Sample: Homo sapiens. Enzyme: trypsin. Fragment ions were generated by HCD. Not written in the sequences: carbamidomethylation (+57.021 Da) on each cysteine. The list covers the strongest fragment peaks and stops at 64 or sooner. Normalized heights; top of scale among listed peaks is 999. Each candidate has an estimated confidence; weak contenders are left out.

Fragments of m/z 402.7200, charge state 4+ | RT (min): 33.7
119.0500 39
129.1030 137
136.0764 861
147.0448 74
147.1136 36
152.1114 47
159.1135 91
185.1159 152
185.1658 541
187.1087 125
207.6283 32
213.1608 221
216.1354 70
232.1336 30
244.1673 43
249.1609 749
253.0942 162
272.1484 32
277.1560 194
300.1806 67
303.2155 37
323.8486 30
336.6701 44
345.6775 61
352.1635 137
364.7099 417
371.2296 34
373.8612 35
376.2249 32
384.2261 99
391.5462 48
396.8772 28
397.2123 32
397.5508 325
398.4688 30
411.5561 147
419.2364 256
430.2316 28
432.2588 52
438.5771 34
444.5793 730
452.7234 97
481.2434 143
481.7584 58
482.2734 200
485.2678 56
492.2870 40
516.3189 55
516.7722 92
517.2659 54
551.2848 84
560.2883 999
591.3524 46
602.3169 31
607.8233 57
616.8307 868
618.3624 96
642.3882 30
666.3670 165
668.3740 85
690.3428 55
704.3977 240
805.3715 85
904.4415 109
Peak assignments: 147.1136 = y1+ +K, 303.2155 = y2+ +R, 152.1114 = y2++, 432.2588 = y3+ +E, 690.3428 = y5+ +EE, 345.6775 = y5++, 805.3715 = y6+ +D, 904.4415 = y7+ +V, 452.7234 = y7++, 516.7722 = y8++ +K, 560.2883 = y9++ +S, 373.8612 = y9+++, 616.8307 = y10++ +I, 411.5561 = y10+++, 666.3670 = y11++ +V, 444.5793 = y11+++, 482.2734 = y12+++ +I, 277.1560 = b2+ +YI, 376.2249 = b3+ +V, 129.1030 = y1-H2O+, 207.6283 = y3-H2O++, 272.1484 = y4-H2O++, 336.6701 = y5-H2O++, 551.2848 = y9-H2O++, 607.8233 = y10-H2O++, 249.1609 = a2+, 398.4688 = prec-NH3++++, 185.1658 = internal IV-CO, 213.1608 = internal IV, 216.1354 = internal SK, 430.2316 = internal SKVD, 136.0764 = immonium Y
ID: YIVISKVDEEERK
How sure: strong
PTMs: none; Elemental formula: C71H118N18O24; Intensity explained: 69%; Bond coverage: 11 of 12; Protein match: Poly(A)-specific ribonuclease PARN (PARN, O95453); Location: 238-250; Protein's organism: Homo sapiens; Measured neutral mass: 1606.851 Da; Stretches of unproven order: none